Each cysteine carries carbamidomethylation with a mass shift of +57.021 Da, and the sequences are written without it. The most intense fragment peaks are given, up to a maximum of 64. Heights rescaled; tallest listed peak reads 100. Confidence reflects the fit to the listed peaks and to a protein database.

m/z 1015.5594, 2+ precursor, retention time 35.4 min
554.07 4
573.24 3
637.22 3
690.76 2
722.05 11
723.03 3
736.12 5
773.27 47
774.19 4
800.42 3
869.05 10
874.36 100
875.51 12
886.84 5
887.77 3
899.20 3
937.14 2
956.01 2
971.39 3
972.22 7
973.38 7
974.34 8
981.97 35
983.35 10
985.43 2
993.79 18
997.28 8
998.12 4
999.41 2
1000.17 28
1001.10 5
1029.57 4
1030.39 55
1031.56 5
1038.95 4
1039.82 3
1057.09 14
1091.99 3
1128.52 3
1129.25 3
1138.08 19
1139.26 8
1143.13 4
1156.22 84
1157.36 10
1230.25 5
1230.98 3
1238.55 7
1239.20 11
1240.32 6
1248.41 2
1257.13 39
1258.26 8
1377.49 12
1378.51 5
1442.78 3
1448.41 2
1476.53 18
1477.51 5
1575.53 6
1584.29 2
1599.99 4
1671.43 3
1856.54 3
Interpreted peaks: {"y7": 773.27, "y8": 874.36, "y10": 1030.39, "y13": 1377.49, "y14": 1476.53, "y15": 1575.53, "b6": 554.07, "b8": 800.42, "b10": 1000.17, "b11": 1057.09, "b12": 1156.22, "b9-H2O": 869.05, "b10-NH3": 983.35, "a12": 1128.52, "y7 isotope": 774.19, "y8 isotope": 875.51, "b10 isotope": 1001.10, "y10 isotope": 1031.56, "b12 isotope": 1157.36, "y13 isotope": 1378.51, "y14 isotope": 1477.51}
ID: IAAQAVVM[Oxidation]SIGVTPETSLAR
Assignment confidence: firm
PTMs: oxidation on M8
Chemical formula: C87H152N24O29S
Monoisotopic mass: 2029.0878 Da
Matched intensity: 61%
Backbone bonds with an ion: 8 of 19
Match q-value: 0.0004

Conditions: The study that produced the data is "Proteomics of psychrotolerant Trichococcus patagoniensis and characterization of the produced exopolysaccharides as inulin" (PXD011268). Species: Trichococcus patagoniensis. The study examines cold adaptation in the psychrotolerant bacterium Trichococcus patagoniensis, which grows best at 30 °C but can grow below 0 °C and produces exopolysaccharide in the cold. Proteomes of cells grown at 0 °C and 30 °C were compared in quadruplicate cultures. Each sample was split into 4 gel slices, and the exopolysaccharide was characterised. Conditions of this sample: strain: DSM 18806T; material: cells; treatment: growth at 0 °C; extract: French press lysate, in-gel tryptic digest; fraction: gel slice b. Digest: trypsin. Fragmentation by CID; spectra measured on LTQ Orbitrap. Fragment m/z values are accurate only to about 0.5.